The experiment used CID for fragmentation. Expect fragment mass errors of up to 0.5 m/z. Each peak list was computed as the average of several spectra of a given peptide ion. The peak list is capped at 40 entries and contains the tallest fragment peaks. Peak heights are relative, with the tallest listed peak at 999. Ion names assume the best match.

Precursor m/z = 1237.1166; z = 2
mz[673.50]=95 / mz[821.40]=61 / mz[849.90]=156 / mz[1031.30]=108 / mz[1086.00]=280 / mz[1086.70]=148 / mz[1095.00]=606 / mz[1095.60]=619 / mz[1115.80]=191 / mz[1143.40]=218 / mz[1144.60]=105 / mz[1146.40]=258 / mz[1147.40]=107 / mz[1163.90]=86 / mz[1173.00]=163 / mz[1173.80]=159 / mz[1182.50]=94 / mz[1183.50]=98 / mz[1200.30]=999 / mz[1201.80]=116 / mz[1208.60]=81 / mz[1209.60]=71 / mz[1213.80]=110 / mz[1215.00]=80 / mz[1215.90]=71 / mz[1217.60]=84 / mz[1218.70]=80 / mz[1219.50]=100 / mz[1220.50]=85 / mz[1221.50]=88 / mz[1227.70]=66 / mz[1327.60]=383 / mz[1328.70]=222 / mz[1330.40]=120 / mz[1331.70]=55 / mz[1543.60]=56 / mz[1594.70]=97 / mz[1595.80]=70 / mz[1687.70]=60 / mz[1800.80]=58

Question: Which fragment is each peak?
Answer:
* 673.50 = y6
* 1086.70 = y9
* 1143.40 = y10
* 1327.60 = y12
* 1543.60 = y14
* 1095.00 = y20^2+
* 1031.30 = b9
* 1146.40 = b10
* 1217.60 = b11
* 1330.40 = b12
* 1687.70 = b15
* 1800.80 = b16
* 1086.00 = y20-H2O^2+
* 1200.30 = b11-NH3
* 1163.90 = y21^2+ or b21^2+
* 1144.60 = y10 iso1
* 1147.40 = b10 iso1
* 1218.70 = b11 iso1
* 1328.70 = y12 iso1

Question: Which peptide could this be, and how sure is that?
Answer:
#1 FHPSVQSFTDAIGHYISGERPK 0.99

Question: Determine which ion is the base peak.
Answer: That peak, m/z 1200.30, is b11-NH3: the first 11 residues (FHPSVQSFTDA), charge 1+ after loss of ammonia.

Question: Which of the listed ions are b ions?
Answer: b9, b10, b11, b12, b15 and b16.